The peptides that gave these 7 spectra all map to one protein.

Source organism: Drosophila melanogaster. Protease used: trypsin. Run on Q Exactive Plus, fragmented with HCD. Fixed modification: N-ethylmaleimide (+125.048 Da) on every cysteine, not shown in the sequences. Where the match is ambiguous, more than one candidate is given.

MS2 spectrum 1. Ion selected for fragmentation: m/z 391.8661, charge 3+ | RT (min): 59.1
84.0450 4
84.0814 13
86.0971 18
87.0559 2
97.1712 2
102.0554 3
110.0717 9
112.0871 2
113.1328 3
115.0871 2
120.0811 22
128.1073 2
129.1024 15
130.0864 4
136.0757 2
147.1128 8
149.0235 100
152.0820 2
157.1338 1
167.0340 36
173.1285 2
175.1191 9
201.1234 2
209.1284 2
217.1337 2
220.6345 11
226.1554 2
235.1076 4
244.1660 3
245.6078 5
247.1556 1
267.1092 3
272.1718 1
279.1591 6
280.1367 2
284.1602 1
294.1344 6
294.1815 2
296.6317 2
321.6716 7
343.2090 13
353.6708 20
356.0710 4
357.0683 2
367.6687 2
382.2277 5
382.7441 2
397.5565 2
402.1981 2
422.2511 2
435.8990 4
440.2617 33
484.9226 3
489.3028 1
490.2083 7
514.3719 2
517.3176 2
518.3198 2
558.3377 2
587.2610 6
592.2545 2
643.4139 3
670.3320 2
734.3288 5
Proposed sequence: AM[+15.9949]RDPFPPAR
Conf.: very high, 99%
Fragment matches:
84.0450 4 ?
84.0814 13 ?
86.0971 18 ?
87.0559 2 ?
97.1712 2 ?
102.0554 3 ?
110.0717 9 ?
112.0871 2 imm(R-NH3)
113.1328 3 ?
115.0871 2 ?
120.0811 22 imm(F)
128.1073 2 ?
129.1024 15 ?
130.0864 4 ?
136.0757 2 ?
147.1128 8 ?
149.0235 100 ?
152.0820 2 ?
157.1338 1 ?
167.0340 36 ?
173.1285 2 ?
175.1191 9 y1
201.1234 2 ?
209.1284 2 ?
217.1337 2 ?
220.6345 11 y4^2
226.1554 2 ?
235.1076 4 ?
244.1660 3 ?
245.6078 5 b4^2
247.1556 1 ?
267.1092 3 ?
272.1718 1 ?
279.1591 6 ?
280.1367 2 ?
284.1602 1 ?
294.1344 6 b5^2
294.1815 2 ?
296.6317 2 ?
321.6716 7 ?
343.2090 13 y3
353.6708 20 ?
356.0710 4 ?
357.0683 2 ?
367.6687 2 b6^2
382.2277 5 ?
382.7441 2 ?
397.5565 2 ?
402.1981 2 ?
422.2511 2 y4-H2O
435.8990 4 ?
440.2617 33 y4
484.9226 3 ?
489.3028 1 ?
490.2083 7 b4
514.3719 2 ?
517.3176 2 ?
518.3198 2 ?
558.3377 2 ?
587.2610 6 b5
592.2545 2 ?
643.4139 3 ?
670.3320 2 b6-CH4SO
734.3288 5 b6

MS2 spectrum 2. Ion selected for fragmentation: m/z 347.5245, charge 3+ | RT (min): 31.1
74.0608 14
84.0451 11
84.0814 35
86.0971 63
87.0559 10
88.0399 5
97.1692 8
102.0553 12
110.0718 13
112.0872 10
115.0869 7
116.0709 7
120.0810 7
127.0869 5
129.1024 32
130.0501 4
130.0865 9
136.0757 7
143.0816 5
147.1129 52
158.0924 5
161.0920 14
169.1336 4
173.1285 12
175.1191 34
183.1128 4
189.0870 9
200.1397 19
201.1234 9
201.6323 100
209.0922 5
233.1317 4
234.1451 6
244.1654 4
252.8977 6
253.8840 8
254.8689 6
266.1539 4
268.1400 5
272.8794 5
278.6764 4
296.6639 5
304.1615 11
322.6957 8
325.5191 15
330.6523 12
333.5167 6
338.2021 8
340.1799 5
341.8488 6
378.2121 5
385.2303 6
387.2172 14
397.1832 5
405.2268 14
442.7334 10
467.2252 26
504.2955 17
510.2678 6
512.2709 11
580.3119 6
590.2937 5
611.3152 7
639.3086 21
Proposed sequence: [-17.0265]-QRELEARR
Conf.: very high, 99%
Fragment matches:
74.0608 14 ?
84.0451 11 a1
84.0814 35 ?
86.0971 63 imm(L/I)
87.0559 10 ?
88.0399 5 ?
97.1692 8 ?
102.0553 12 imm(E)
110.0718 13 ?
112.0872 10 imm(R-NH3)
115.0869 7 ?
116.0709 7 ?
120.0810 7 ?
127.0869 5 ?
129.1024 32 ?
130.0501 4 ?
130.0865 9 ?
136.0757 7 ?
143.0816 5 ?
147.1129 52 ?
158.0924 5 y1-NH3
161.0920 14 ?
169.1336 4 ?
173.1285 12 ?
175.1191 34 y1
183.1128 4 ?
189.0870 9 ?
200.1397 19 ?
201.1234 9 ?
201.6323 100 y3^2
209.0922 5 ?
233.1317 4 ?
234.1451 6 ?
244.1654 4 ?
252.8977 6 ?
253.8840 8 ?
254.8689 6 ?
266.1539 4 y4^2
268.1400 5 b2
272.8794 5 ?
278.6764 4 ?
296.6639 5 ?
304.1615 11 ?
322.6957 8 y5^2
325.5191 15 ?
330.6523 12 ?
333.5167 6 ?
338.2021 8 ?
340.1799 5 ?
341.8488 6 precursor-NH3^3
378.2121 5 y6-H2O^2
385.2303 6 y3-NH3
387.2172 14 y6^2
397.1832 5 b3
405.2268 14 ?
442.7334 10 ?
467.2252 26 ?
504.2955 17 ?
510.2678 6 b4
512.2709 11 ?
580.3119 6 ?
590.2937 5 ?
611.3152 7 a5
639.3086 21 b5

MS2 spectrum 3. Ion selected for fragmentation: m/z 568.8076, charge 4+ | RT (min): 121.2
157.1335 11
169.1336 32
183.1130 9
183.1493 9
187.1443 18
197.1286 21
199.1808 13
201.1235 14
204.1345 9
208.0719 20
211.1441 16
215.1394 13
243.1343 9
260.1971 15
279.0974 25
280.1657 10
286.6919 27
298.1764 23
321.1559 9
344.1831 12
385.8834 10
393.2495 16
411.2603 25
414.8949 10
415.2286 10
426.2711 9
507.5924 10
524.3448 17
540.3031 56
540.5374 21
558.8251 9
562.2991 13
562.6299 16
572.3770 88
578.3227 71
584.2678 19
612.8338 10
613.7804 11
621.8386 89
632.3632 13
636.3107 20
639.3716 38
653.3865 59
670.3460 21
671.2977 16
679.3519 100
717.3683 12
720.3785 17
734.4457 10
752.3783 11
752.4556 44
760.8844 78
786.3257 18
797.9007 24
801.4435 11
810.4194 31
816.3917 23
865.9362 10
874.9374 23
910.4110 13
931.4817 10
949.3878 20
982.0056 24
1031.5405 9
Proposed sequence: IPVTLEVYDSPEKNDPSKLK
Conf.: very high, 99%
Fragment matches:
157.1335 11 ?
169.1336 32 internal PV-CO
183.1130 9 internal VT-H2O
183.1493 9 a2
187.1443 18 internal TL-CO
197.1286 21 internal PV
199.1808 13 ?
201.1235 14 internal VT
204.1345 9 ?
208.0719 20 ?
211.1441 16 b2
215.1394 13 internal TL
243.1343 9 internal LE
260.1971 15 y2
279.0974 25 internal YD
280.1657 10 internal PVT-H2O
286.6919 27 y5^2
298.1764 23 internal PVT
321.1559 9 ?
344.1831 12 internal TLE
385.8834 10 y10^3
393.2495 16 b4-H2O
411.2603 25 b4
414.8949 10 y11^3
415.2286 10 y11^3 iso1
426.2711 9 internal PSKL
507.5924 10 y13^3
524.3448 17 b5
540.3031 56 internal PVTLE
540.5374 21 y19^4
558.8251 9 ?
562.2991 13 ?
562.6299 16 ?
572.3770 88 y5
578.3227 71 y10^2
584.2678 19 internal PEKND
612.8338 10 y11-H2O^2
613.7804 11 ?
621.8386 89 y11^2
632.3632 13 ?
636.3107 20 ?
639.3716 38 internal PVTLEV
653.3865 59 b6
670.3460 21 y12-H2O^2
671.2977 16 ?
679.3519 100 y12^2
717.3683 12 ?
720.3785 17 y19^3
734.4457 10 b7-H2O
752.3783 11 ?
752.4556 44 b7
760.8844 78 y13^2
786.3257 18 ?
797.9007 24 ?
801.4435 11 y7
810.4194 31 y14^2
816.3917 23 ?
865.9362 10 y15-H2O^2
874.9374 23 y15^2
910.4110 13 ?
931.4817 10 y16^2
949.3878 20 ?
982.0056 24 y17^2
1031.5405 9 y18^2

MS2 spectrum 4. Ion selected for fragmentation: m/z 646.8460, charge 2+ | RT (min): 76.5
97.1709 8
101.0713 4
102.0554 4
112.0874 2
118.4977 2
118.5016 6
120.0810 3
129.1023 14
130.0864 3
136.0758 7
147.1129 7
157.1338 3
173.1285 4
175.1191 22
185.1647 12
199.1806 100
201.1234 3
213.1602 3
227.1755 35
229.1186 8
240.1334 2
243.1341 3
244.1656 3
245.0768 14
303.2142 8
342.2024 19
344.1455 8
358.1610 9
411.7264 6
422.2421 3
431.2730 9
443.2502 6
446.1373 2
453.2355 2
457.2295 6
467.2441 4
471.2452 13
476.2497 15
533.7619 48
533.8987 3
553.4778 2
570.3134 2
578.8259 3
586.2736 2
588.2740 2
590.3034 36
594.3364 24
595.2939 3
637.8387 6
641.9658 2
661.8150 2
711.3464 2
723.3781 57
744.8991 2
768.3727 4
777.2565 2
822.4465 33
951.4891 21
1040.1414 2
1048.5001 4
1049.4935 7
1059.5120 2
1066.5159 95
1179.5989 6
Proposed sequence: LLDEVEYQKR
Conf.: very high, 99%
Fragment matches:
97.1709 8 ?
101.0713 4 imm(Q)
102.0554 4 imm(E)
112.0874 2 imm(R-NH3)
118.4977 2 ?
118.5016 6 ?
120.0810 3 ?
129.1023 14 ?
130.0864 3 ?
136.0758 7 imm(Y)
147.1129 7 ?
157.1338 3 ?
173.1285 4 ?
175.1191 22 y1
185.1647 12 ?
199.1806 100 a2
201.1234 3 internal LD-CO
213.1602 3 ?
227.1755 35 b2
229.1186 8 internal LD
240.1334 2 ?
243.1341 3 ?
244.1656 3 ?
245.0768 14 internal DE
303.2142 8 y2
342.2024 19 b3
344.1455 8 internal DEV
358.1610 9 internal LDE
411.7264 6 y6^2
422.2421 3 ?
431.2730 9 y3
443.2502 6 a4
446.1373 2 ?
453.2355 2 b4-H2O
457.2295 6 internal LDEV
467.2441 4 y7-H2O^2
471.2452 13 b4
476.2497 15 y7^2
533.7619 48 y8^2
533.8987 3 ?
553.4778 2 ?
570.3134 2 b5
578.8259 3 ?
586.2736 2 ?
588.2740 2 ?
590.3034 36 y9^2
594.3364 24 y4
595.2939 3 ?
637.8387 6 precursor-H2O^2
641.9658 2 ?
661.8150 2 ?
711.3464 2 ?
723.3781 57 y5
744.8991 2 ?
768.3727 4 ?
777.2565 2 ?
822.4465 33 y6
951.4891 21 y7
1040.1414 2 ?
1048.5001 4 y8-H2O
1049.4935 7 y8-NH3
1059.5120 2 ?
1066.5159 95 y8
1179.5989 6 y9

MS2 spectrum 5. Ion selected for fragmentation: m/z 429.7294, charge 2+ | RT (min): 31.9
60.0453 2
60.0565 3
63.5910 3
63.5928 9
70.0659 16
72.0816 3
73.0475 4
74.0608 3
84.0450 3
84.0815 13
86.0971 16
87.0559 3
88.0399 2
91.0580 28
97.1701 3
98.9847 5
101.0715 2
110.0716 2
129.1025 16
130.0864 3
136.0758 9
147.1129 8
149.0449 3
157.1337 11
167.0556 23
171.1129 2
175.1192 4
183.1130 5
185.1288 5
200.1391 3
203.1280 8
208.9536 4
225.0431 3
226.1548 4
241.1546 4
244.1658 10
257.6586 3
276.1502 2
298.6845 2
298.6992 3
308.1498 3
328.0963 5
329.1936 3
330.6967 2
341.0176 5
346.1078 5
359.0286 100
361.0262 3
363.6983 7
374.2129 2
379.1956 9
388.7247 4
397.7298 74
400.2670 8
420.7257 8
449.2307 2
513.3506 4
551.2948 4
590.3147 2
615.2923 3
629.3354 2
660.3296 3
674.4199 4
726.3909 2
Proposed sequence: [-17.0265]-QSM[+15.9949]LRPK
Conf.: very high, 99%
Fragment matches:
60.0453 2 imm(S)
60.0565 3 ?
63.5910 3 ?
63.5928 9 ?
70.0659 16 imm(P)
72.0816 3 ?
73.0475 4 ?
74.0608 3 ?
84.0450 3 a1
84.0815 13 imm(K-NH3)
86.0971 16 imm(L/I)
87.0559 3 ?
88.0399 2 ?
91.0580 28 ?
97.1701 3 ?
98.9847 5 ?
101.0715 2 imm(Q)
110.0716 2 ?
129.1025 16 y1-H2O
130.0864 3 y1-NH3
136.0758 9 ?
147.1129 8 y1
149.0449 3 ?
157.1337 11 ?
167.0556 23 ?
171.1129 2 ?
175.1192 4 ?
183.1130 5 ?
185.1288 5 ?
200.1391 3 ?
203.1280 8 ?
208.9536 4 ?
225.0431 3 ?
226.1548 4 y2-H2O
241.1546 4 ?
244.1658 10 y2
257.6586 3 ?
276.1502 2 ?
298.6845 2 ?
298.6992 3 y5-CH4SO^2
308.1498 3 b5^2
328.0963 5 b3-H2O
329.1936 3 ?
330.6967 2 y5^2
341.0176 5 ?
346.1078 5 b3
359.0286 100 ?
361.0262 3 ?
363.6983 7 ?
374.2129 2 y6^2
379.1956 9 ?
388.7247 4 ?
397.7298 74 precursor-CH4SO^2
400.2670 8 y3
420.7257 8 precursor-H2O^2
449.2307 2 ?
513.3506 4 y4
551.2948 4 b5-CH4SO
590.3147 2 ?
615.2923 3 b5
629.3354 2 ?
660.3296 3 ?
674.4199 4 ?
726.3909 2 ?

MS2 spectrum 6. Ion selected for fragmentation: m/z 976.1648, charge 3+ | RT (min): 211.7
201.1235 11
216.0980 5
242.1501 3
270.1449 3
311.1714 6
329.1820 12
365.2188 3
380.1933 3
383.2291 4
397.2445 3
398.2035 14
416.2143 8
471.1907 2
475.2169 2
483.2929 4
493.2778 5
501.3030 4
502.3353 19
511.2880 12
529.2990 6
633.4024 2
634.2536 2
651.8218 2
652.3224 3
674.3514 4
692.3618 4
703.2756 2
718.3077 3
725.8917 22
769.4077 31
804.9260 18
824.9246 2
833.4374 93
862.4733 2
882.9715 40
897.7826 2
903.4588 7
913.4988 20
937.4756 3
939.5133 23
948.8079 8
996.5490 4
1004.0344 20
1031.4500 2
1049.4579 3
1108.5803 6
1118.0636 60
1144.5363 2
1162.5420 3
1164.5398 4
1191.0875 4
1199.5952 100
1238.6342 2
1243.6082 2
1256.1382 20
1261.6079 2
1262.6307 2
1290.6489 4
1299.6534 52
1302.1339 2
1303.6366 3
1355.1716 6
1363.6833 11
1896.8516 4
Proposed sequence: SLQSLYCELVGASPSNRPNPADIITR
Conf.: very high, 99%
Fragment matches:
201.1235 11 b2
216.0980 5 internal QS
242.1501 3 internal LQ
270.1449 3 ?
311.1714 6 b3-H2O
329.1820 12 b3
365.2188 3 ?
380.1933 3 internal PNPA
383.2291 4 ?
397.2445 3 ?
398.2035 14 b4-H2O
416.2143 8 b4
471.1907 2 internal CEL
475.2169 2 ?
483.2929 4 ?
493.2778 5 ?
501.3030 4 a5
502.3353 19 y4
511.2880 12 b5-H2O
529.2990 6 b5
633.4024 2 ?
634.2536 2 internal LYCE
651.8218 2 ?
652.3224 3 ?
674.3514 4 b6-H2O
692.3618 4 b6
703.2756 2 ?
718.3077 3 ?
725.8917 22 y13^2
769.4077 31 y14^2
804.9260 18 y15^2
824.9246 2 y16-NH3^2
833.4374 93 y16^2
862.4733 2 ?
882.9715 40 y17^2
897.7826 2 ?
903.4588 7 ?
913.4988 20 ?
937.4756 3 ?
939.5133 23 y18^2
948.8079 8 ?
996.5490 4 y9
1004.0344 20 y19^2
1031.4500 2 b8-H2O
1049.4579 3 b8
1108.5803 6 ?
1118.0636 60 y20^2
1144.5363 2 b9-H2O
1162.5420 3 b9
1164.5398 4 ?
1191.0875 4 y21-NH3^2
1199.5952 100 y21^2
1238.6342 2 ?
1243.6082 2 b10-H2O
1256.1382 20 y22^2
1261.6079 2 b10
1262.6307 2 ?
1290.6489 4 y23-H2O^2
1299.6534 52 y23^2
1302.1339 2 ?
1303.6366 3 ?
1355.1716 6 y24-NH3^2
1363.6833 11 y24^2
1896.8516 4 ?

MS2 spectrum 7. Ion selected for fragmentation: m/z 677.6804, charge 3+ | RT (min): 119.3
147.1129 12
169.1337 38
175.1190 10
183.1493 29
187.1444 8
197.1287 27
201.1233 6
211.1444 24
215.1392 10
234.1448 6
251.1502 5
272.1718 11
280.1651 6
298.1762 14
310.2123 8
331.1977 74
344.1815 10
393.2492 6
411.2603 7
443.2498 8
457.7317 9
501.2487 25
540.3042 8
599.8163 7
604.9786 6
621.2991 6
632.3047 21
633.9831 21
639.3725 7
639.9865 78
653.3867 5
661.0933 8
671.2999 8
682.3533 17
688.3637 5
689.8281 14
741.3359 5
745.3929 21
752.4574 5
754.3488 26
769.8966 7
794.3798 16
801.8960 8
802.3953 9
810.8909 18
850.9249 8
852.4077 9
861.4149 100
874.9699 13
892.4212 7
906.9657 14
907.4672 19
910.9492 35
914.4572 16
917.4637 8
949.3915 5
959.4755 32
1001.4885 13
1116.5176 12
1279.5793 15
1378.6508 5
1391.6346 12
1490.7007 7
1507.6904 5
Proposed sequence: IPVTLEVYDSPEKNDPSK
Conf.: very high, 99%
Fragment matches:
147.1129 12 y1
169.1337 38 internal PV-CO
175.1190 10 ?
183.1493 29 a2
187.1444 8 internal TL-CO
197.1287 27 internal PV
201.1233 6 internal VT
211.1444 24 b2
215.1392 10 internal TL
234.1448 6 y2
251.1502 5 ?
272.1718 11 ?
280.1651 6 internal PVT-H2O
298.1762 14 internal PVT
310.2123 8 b3
331.1977 74 y3
344.1815 10 internal TLE
393.2492 6 b4-H2O
411.2603 7 b4
443.2498 8 internal VTLE
457.7317 9 y8^2
501.2487 25 y9^2
540.3042 8 internal PVTLE
599.8163 7 ?
604.9786 6 ?
621.2991 6 ?
632.3047 21 ?
633.9831 21 ?
639.3725 7 internal PVTLEV
639.9865 78 y17^3
653.3867 5 b6
661.0933 8 ?
671.2999 8 ?
682.3533 17 ?
688.3637 5 y6
689.8281 14 y12^2
741.3359 5 ?
745.3929 21 ?
752.4574 5 b7
754.3488 26 y13^2
769.8966 7 ?
794.3798 16 ?
801.8960 8 ?
802.3953 9 ?
810.8909 18 y14^2
850.9249 8 b15^2
852.4077 9 y15-H2O^2
861.4149 100 y15^2
874.9699 13 ?
892.4212 7 ?
906.9657 14 ?
907.4672 19 ?
910.9492 35 y16^2
914.4572 16 y8
917.4637 8 ?
949.3915 5 ?
959.4755 32 y17^2
1001.4885 13 y9
1116.5176 12 y10
1279.5793 15 y11
1378.6508 5 y12
1391.6346 12 ?
1490.7007 7 ?
1507.6904 5 y13

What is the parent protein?
N-terminal kinase-like protein (yata, Q9VAH7).

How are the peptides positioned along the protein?
IPVTLEVYDSPEKNDPSK (177-194), IPVTLEVYDSPEKNDPSKLK (177-196), SLQSLYCELVGASPSNRPNPADIITR (235-260), LLDEVEYQKR (340-349), AMRDPFPPAR (475-484), QSMLRPK (769-775), QRELEARR (851-858).

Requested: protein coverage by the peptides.
Residues covered: 81; residues in the protein: 873; coverage: 9%.